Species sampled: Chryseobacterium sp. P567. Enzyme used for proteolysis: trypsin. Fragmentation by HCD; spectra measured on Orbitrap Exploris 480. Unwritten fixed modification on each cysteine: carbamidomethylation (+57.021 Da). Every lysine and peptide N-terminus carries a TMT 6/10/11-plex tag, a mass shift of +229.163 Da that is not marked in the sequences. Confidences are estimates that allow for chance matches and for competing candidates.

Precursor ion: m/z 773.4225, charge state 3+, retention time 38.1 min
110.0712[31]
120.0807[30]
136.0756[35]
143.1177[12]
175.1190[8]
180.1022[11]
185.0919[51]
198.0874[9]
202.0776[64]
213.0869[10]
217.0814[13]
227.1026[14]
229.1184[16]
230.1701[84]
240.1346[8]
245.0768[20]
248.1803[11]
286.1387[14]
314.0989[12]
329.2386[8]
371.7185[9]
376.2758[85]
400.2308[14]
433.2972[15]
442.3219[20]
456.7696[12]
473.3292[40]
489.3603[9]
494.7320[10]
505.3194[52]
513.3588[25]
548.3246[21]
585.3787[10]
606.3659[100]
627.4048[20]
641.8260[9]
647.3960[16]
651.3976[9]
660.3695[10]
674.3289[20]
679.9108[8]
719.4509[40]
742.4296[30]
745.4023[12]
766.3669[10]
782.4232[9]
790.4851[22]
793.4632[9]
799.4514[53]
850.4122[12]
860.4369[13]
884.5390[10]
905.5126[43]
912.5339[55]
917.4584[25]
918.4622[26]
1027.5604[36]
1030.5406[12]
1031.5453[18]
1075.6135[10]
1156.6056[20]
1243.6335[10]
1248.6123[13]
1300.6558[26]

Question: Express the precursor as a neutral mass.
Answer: That works out to 2317.246 Da: (m/z − 1.00728) × 3.

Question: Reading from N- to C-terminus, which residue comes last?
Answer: It is lysine (K).

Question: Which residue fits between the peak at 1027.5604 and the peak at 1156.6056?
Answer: Subtraction gives 129.0452, which matches the residue mass of glutamine (Q) with deamidation (129.0426).

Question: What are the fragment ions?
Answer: 376.2758 -> y1+ +K, 505.3194 -> y2+ +E, 606.3659 -> y3+ +T, 719.4509 -> y4+ +L, 790.4851 -> y5+ +A, 905.5126 -> y6+ +D, 1075.6135 -> y8+ +GI, 329.2386 -> b1+ +V, 442.3219 -> b2+ +L, 513.3588 -> b3+ +A, 627.4048 -> b4+ +N, 742.4296 -> b5+ +D, 799.4514 -> b6+ +G, 912.5339 -> b7+ +L, 1027.5604 -> b8+ +D, 1156.6056 -> b9+ +Q[Deamidated], 1243.6335 -> b10+ +S, 1300.6558 -> b11+ +G, 782.4232 -> b6-NH3+, 884.5390 -> a7+, 217.0814 -> Q[Deamidated]S internal, 229.1184 -> LD internal, 245.0768 -> DQ[Deamidated] internal, 286.1387 -> DGL internal, 230.1701 -> cleaved tag

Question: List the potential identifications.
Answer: {"VLANDGLDQ[Deamidated]SGIDALTEK": "99%"}

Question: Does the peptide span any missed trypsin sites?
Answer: Zero.